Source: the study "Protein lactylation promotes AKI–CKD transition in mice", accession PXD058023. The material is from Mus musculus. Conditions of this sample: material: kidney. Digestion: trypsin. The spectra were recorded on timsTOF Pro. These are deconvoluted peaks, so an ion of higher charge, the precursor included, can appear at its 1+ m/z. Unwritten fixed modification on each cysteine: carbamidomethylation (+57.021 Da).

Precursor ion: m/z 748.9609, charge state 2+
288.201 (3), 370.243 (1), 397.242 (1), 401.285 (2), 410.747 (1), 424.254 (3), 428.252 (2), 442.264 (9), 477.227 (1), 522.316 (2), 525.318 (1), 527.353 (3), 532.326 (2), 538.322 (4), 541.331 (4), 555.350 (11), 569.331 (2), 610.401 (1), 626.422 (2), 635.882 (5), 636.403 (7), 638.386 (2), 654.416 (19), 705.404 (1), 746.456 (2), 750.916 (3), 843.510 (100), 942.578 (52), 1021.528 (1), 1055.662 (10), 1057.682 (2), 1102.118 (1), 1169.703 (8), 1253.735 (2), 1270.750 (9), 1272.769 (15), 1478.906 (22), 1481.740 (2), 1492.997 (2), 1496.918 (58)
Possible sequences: {"ILTNIVPK[hydroxyisobutyryl]MLLR": 0.90}
Modified residues: hydroxyisobutyrylation on K8
Chemical formula: C69H125N17O17S
Calculated monoisotopic mass: 1495.9160 Da
Precursor mass error: -5.8 ppm
Intensity explained: 82%
Bond coverage: 9 of 11
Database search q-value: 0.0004
Species: Mus musculus
Observed mass: 1495.907 Da
Order taken from the database: L11-R12
Marked peaks:
288.201  y2
401.285  y3
532.326  y4
746.456  y5
843.510  y6
942.578  y7
1055.662  y8
1169.703  y9
1270.750  y10
635.882  y10^2+
442.264  b4
555.350  b5
654.416  b6
1253.735  y10-NH3
424.254  b4-H2O
538.322  b5-NH3
636.403  b6-H2O
527.353  a5
626.422  a6
1496.918  precursor